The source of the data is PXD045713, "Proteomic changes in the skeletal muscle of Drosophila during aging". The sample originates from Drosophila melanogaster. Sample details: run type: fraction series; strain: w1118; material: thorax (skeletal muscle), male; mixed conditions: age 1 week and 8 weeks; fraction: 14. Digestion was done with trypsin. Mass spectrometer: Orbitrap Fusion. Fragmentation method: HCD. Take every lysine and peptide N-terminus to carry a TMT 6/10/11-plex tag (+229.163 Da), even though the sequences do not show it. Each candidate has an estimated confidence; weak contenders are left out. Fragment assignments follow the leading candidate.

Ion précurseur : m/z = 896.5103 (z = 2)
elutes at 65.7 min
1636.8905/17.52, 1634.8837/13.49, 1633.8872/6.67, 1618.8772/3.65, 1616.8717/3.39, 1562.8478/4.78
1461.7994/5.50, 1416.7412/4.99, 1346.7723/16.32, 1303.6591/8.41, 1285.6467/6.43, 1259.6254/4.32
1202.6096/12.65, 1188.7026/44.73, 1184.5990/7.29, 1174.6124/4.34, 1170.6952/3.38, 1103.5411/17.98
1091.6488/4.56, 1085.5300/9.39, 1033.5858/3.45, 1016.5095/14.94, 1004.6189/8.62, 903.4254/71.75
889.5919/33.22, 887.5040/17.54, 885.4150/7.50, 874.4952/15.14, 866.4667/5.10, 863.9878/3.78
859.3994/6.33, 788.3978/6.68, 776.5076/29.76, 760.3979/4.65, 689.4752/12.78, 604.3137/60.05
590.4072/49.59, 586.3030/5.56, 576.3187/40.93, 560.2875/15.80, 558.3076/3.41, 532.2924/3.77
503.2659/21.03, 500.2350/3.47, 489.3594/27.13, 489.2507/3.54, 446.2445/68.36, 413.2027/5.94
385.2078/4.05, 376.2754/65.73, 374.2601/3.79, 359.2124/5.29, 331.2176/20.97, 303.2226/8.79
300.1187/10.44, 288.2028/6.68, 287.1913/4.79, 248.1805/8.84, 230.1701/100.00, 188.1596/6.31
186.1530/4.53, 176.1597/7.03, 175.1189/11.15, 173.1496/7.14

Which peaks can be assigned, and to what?
230.1701 tag ion, 903.4254 b7, 446.2445 b2, 376.2754 y1, 604.3137 b4, 590.4072 y3, 1188.7026 y9, 576.3187 a4, 889.5919 y6, 776.5076 y5, 489.3594 y2, 503.2659 b3, 331.2176 b1, 1103.5411 b9, 887.5040 p-H2O^2+, 1346.7723 y11, 1016.5095 b8, 689.4752 y4, 1202.6096 b10, 300.1187 internal-PSD, 1085.5300 b9-H2O, 303.2226 a1, 1004.6189 y7, 1303.6591 b11, 885.4150 b7-H2O, 1184.5990 b10-H2O, 788.3978 b6, 1285.6467 b11-H2O, 413.2027 internal-PSDI, 586.3030 b4-H2O, 1461.7994 y12, 1416.7412 b12, 760.3979 a6, 1091.6488 y8, 1174.6124 a10, 500.2350 internal-PSDIS, 1170.6952 y9-H2O

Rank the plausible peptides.
TDGTPSDISVTLK
Confidence: secure, 99%